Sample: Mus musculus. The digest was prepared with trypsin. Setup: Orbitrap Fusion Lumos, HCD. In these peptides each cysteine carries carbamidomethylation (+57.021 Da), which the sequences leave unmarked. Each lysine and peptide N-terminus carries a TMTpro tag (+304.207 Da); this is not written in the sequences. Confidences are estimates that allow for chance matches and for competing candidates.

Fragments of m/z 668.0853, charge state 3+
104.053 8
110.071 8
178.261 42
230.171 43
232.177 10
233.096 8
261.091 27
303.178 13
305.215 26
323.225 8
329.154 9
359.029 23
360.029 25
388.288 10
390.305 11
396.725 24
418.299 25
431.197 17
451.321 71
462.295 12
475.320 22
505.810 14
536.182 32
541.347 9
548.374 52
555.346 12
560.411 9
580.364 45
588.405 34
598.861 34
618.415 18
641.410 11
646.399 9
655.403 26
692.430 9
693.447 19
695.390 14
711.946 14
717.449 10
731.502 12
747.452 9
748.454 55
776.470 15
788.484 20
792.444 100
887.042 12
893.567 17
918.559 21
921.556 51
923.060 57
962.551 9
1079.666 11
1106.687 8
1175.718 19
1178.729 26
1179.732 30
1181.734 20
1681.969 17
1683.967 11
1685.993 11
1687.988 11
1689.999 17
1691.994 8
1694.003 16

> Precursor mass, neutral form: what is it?
2001.234 Da, found by subtracting 1.00728 from the m/z and multiplying the difference by 3.

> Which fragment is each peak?
mz,ion
451.321,y1 +K
580.364,y2 +E
693.447,y3 +L
893.567,y5 +SL
1079.666,y7 +SV
462.295,b3^2 +GKE
505.810,b4^2 +S
555.346,b5^2 +V
598.861,b6^2 +S
655.403,b7^2 +L
711.946,b8^2 +L
776.470,b9^2 +E
646.399,b7-H2O^2
748.454,int. KESV
305.215,cleaved tag

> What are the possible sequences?
GKESVSLLEK (99%)

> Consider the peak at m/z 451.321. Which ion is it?
mz=451.321; ion=y1; description=the last residue (K), charge 1+